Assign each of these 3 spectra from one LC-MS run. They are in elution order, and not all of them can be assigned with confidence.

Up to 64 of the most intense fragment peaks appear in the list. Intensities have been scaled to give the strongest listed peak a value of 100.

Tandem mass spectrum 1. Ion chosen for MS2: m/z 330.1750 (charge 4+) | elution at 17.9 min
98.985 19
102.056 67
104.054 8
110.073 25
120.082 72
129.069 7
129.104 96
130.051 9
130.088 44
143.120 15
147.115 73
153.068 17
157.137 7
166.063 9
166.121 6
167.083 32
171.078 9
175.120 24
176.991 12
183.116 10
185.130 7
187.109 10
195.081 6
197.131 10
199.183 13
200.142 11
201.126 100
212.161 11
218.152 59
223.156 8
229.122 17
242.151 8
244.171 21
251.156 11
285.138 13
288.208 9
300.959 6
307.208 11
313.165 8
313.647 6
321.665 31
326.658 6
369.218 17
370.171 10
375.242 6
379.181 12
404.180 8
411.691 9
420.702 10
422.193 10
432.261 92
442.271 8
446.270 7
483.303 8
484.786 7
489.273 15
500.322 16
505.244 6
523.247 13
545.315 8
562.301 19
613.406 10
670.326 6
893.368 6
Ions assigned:
147.115  y1
218.152  y2
166.121  y3++
285.138  b2
523.247  b4
379.181  b6++
129.104  y1-H2O
130.088  y1-NH3
200.142  y2-H2O
201.126  y2-NH3
442.271  y4-H2O
326.658  b5-H2O++
370.171  b6-H2O++
420.702  b7-H2O++
102.056  immonium E
110.073  immonium H
120.082  immonium F
Call: FHHTFSTEIAK
Confidence in the match: 99%
Matched intensity: 50%
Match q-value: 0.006
Protein: Protein disulfide-isomerase A4 (PDIA4, P13667)
Organism: Homo sapiens
Residues the ladder does not order: F1-H2, H3-T4, F5-S6, T7-E8

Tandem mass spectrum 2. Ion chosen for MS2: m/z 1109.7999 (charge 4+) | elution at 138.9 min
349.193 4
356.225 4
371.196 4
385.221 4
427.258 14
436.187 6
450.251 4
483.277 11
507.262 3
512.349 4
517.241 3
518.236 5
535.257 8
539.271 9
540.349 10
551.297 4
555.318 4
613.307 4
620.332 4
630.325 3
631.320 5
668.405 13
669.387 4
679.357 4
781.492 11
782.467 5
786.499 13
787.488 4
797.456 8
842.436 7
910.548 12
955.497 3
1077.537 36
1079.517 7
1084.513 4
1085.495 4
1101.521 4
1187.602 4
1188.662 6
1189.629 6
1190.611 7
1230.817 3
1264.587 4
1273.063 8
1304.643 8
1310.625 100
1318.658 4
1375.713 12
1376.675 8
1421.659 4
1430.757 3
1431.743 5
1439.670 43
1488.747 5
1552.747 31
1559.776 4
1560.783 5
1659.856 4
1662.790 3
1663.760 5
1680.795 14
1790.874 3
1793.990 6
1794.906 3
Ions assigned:
483.277  y4
620.332  y5
1077.537  y9
539.271  y9++
1190.611  y10
1304.643  y11
1375.713  y12
436.187  b4
535.257  b5
1318.658  b34+++
679.357  y12-H2O++
517.241  b5-H2O
518.236  b5-NH3
630.325  b6-H2O
631.320  b6-NH3
507.262  a5
Call: TYGNVLVLDGVIQC(cam)TERDEFSYQEMIANLPLC(cam)SHPNPR
Confidence in the match: 60%

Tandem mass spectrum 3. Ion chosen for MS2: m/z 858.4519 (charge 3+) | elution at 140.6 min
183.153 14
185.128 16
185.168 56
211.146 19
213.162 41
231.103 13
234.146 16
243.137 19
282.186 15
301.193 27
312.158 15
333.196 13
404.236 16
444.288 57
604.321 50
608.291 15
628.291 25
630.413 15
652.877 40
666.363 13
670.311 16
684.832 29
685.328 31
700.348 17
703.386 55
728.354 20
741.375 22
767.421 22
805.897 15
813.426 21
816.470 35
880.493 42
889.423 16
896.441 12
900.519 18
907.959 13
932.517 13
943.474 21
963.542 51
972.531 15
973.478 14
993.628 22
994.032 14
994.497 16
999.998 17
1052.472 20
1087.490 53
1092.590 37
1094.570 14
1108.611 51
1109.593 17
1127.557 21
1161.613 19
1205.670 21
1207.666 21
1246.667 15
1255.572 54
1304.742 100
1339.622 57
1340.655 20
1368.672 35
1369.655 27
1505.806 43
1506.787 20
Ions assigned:
234.146  y2
444.288  y4
604.321  y5
703.386  y6
816.470  y7
963.542  y8
1092.590  y9
1205.670  y10
231.103  b2
1087.490  b9
1255.572  b11
628.291  b11++
1368.672  b12
684.832  b12++
741.375  b13++
805.897  b14++
1340.655  a12
282.186  internal PAL
685.328  b12++ M+1
Call: TEEPPRDFDPALLEFLVC(cam)PLSK
Confidence in the match: 90%
Matched intensity: 37%
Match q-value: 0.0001
Protein: Protein preY, mitochondrial (PYURF, Q96I23)
Organism: Homo sapiens
Residues the ladder does not order: T1-E2, E3-D9, P10-A11, P19-L20, S21-K22

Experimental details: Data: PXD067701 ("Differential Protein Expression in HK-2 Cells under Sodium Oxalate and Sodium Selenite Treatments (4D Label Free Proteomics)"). Derived from Homo sapiens. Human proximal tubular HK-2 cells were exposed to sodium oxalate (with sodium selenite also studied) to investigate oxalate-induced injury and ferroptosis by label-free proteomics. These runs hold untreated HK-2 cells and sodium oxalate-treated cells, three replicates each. Urea lysis, FASP trypsin digestion; nanoLC (EASY nLC 1200, 30 cm C18, 150 min gradient) on Q Exactive HF-X, data-dependent acquisition, HCD top 60. The sample: strain: HK-2; material: cells. The protease used was trypsin. Fragmentation method: HCD.